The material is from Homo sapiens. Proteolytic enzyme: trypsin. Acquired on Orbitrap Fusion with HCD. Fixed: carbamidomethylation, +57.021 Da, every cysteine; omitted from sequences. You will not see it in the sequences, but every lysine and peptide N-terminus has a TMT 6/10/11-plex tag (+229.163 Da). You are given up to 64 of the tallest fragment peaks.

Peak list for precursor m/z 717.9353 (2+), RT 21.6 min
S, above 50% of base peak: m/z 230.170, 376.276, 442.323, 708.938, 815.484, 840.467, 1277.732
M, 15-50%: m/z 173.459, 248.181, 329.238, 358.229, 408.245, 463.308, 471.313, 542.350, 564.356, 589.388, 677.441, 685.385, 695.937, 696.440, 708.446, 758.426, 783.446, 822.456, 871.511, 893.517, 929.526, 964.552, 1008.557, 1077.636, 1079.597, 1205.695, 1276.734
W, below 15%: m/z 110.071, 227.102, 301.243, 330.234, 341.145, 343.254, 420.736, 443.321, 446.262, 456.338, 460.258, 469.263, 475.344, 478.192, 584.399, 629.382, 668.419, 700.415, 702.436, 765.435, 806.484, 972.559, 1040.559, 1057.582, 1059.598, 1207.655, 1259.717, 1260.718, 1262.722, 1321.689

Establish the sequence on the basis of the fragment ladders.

With m/z 717.9353 and charge 2+, the precursor has a neutral mass of 1433.856 Da.

y ladder (C-terminus first), start = water + proton (19.018):
y1 376.276: +357.258 = K(+229.16)
y2 463.308: +87.032 = S
y3 564.356: +101.048 = T
y4 677.441: +113.085 = L/I
y5 806.484: +129.043 = E
y6 893.517: +87.033 = S
y7 964.552: +71.035 = A
y8 1077.636: +113.084 = L/I
From the final y ion to the whole peptide (MH+): 357.23 = Q with the terminal +229.16

In the b series, reading runs from the N-terminus and begins at a proton (1.007):
b1 358.229: +357.222 = Q with the terminal +229.16
b2 471.313: +113.084 = L/I
b3 542.350: +71.037 = A
b4 629.382: +87.032 = S
b5 758.426: +129.044 = E
b6 871.511: +113.085 = L/I
b7 972.559: +101.048 = T
b8 1059.598: +87.039 = S
The whole peptide (MH+ - H2O) lies 357.25 above the last b ion, matching K(+229.16)

Match = QLASEITSK, mass (calc.) = 1433.850 Da. The masses do not tell L from I, so that choice is not read from the ladders.

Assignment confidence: 0.99
Explained peaks: whole tag at 230.170; a1 at 330.234; b1 at 358.229; y1 at 376.276; a2 at 443.321; y2 at 463.308; b2 at 471.313; b3 at 542.350; y3 at 564.356; b4 at 629.382; y4 at 677.441; b5 at 758.426; y5 at 806.484; b6 at 871.511; y6 at 893.517; y7 at 964.552; b7 at 972.559; b8 at 1059.598; y8 at 1077.636